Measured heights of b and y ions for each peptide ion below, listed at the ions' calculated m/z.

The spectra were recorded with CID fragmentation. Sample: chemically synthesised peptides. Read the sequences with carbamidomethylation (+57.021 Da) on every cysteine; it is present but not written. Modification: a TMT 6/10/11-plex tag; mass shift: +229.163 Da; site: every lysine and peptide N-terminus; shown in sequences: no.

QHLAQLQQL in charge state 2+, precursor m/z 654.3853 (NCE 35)
260.16	4	y2+
340.21	1	b4++
358.23	2	b1+
388.22	2	y3+
404.24	13	b5++
460.78	13	b6++
495.29	6	b2+
501.30	3	y4+
524.81	42	b7++
588.84	100	b8++
608.37	11	b3+
629.36	4	y5+
679.41	13	b4+
700.40	3	y6+
807.47	17	b5+
813.48	1	y7+
920.55	21	b6+
950.54	2	y8+
1048.61	20	b7+

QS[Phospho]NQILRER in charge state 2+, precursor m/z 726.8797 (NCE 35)
287.18	7	y4++
304.16	19	y2+
358.23	77	b1+
460.26	17	y3+
464.77	4	y7++
525.23	19	b2+
548.27	6	y8++
573.35	27	y4+
575.30	8	b7++
639.27	38	b3+
639.82	24	b8++
686.43	37	y5+
767.33	17	b4+
814.49	27	y6+
880.41	18	b5+
928.53	100	y7+
993.50	22	b6+
1095.53	25	y8+
1149.60	16	b7+
1278.64	67	b8+

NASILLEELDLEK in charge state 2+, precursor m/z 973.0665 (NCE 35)
344.21	16	b1+
376.28	43	y1+
415.25	17	b2+
502.28	38	b3+
505.32	16	y2+
615.37	46	b4+
618.40	100	y3+
728.45	73	b5+
733.43	30	y4+
801.46	1	y12++
841.53	53	b6+
846.51	29	y5+
975.56	1	y6+
1099.62	37	b8+
1104.60	46	y7+
1212.70	17	b9+
1217.68	47	y8+
1327.73	80	b10+
1330.77	51	y9+
1440.81	12	b11+
1443.85	12	y10+
1530.88	18	y11+
1569.86	27	b12+
1601.92	10	y12+

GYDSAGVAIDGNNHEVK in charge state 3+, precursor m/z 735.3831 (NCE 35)
287.19	4	b1+
371.23	23	y4++
376.28	85	y1+
428.25	9	y5++
450.26	6	b2+
475.34	100	y2+
485.27	3	y6++
513.78	86	y7++
565.28	72	b3+
571.29	36	y8++
604.39	87	y3+
627.84	12	y9++
652.31	10	b4+
663.35	23	y10++
712.89	29	y11++
723.35	78	b5+
741.45	18	y4+
776.92	5	y13++
780.37	47	b6+
800.88	37	b14++
820.43	51	y14++
855.49	13	y5+
865.40	59	b15++
877.95	9	y15++
879.44	43	b7+
914.94	49	b16++
950.48	43	b8+
959.48	3	y16++
969.53	6	y6+
1026.55	22	y7+
1063.56	25	b9+
1141.58	19	y8+
1178.59	82	b10+
1235.61	4	b11+
1254.66	4	y9+
1325.70	5	y10+
1349.65	7	b12+
1463.70	8	b13+

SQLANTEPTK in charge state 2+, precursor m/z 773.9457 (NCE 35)
317.20	7	b1+
376.28	17	y1+
445.26	21	b2+
477.32	4	y2+
558.34	25	b3+
574.38	100	y3+
629.38	24	b4+
703.42	10	y4+
743.42	25	b5+
804.47	13	y5+
844.47	14	b6+
918.51	19	y6+
973.52	61	b7+
989.55	28	y7+
1070.57	1	b8+
1102.63	10	y8+
1171.62	4	b9+
1230.69	3	y9+